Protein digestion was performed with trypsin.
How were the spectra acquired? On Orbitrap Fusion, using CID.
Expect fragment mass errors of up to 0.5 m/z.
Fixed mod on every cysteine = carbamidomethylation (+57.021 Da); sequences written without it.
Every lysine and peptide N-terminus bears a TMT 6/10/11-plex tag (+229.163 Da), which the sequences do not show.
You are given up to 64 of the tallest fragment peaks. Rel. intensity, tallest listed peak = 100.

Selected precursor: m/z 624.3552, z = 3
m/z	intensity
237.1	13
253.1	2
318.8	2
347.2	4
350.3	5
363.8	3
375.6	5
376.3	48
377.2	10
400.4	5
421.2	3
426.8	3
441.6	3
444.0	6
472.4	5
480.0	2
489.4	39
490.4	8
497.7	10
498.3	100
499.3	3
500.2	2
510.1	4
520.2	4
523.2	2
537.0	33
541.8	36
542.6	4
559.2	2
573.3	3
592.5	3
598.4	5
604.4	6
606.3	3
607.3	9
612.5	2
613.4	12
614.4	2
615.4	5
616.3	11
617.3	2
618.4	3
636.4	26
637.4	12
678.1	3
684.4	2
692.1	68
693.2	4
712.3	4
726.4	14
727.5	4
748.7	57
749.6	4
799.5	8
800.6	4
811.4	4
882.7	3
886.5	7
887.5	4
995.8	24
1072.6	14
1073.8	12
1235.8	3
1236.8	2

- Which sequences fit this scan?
  QALALCGEYFLK, probability 99%

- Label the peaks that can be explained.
  y1 at 376.3, y1 M+1 at 377.2, y4(2+) at 400.4, b6(2+) at 444.0, y2 at 489.4, y2 M+1 at 490.4, b8(2+) at 537.0, y7(2+) at 573.3, b4 at 613.4, b4 M+1 at 614.4, y3 at 636.4, y3 M+1 at 637.4, b10(2+) at 692.1, b5 at 726.4, b5 M+1 at 727.5, b11(2+) at 748.7, y4 at 799.5, y4 M+1 at 800.6, b6 at 886.5, b6 M+1 at 887.5, b8 at 1072.6, b8 M+1 at 1073.8, b9 at 1235.8, b9 M+1 at 1236.8